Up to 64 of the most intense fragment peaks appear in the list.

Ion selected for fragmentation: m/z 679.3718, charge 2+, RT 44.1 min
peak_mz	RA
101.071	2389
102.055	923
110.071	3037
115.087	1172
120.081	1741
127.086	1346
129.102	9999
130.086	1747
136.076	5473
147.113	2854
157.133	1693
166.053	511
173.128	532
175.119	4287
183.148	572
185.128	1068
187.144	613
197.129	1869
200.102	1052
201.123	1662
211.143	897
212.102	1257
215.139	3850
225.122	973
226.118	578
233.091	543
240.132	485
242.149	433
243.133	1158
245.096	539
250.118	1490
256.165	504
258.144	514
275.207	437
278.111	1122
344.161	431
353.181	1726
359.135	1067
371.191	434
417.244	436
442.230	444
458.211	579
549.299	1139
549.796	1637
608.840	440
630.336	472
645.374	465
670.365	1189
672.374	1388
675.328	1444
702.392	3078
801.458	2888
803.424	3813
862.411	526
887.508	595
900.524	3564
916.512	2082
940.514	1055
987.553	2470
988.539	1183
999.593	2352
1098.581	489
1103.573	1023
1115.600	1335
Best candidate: NPM(ox)VVVGSAALQR
Assignment confidence: good, 90%
Modified residues: oxidation on M3 | Bond coverage: 7 of 12 | Measured neutral mass: 1356.729 Da
Ions assigned: 175.119 y1 | 645.374 y6 | 702.392 y7 | 801.458 y8 | 900.524 y9 | 999.593 y10 | 212.102 b2 | 359.135 b3 | 458.211 b4 | 670.365 parent-18(2+) | 256.165 VVG internal | 344.161 PM(ox)V internal | 101.071 imm Q

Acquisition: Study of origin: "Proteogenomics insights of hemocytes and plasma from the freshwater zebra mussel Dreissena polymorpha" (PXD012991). Biological source: Dreissena polymorpha. Peptides were produced with trypsin as the protease. Instrument used: Q Exactive.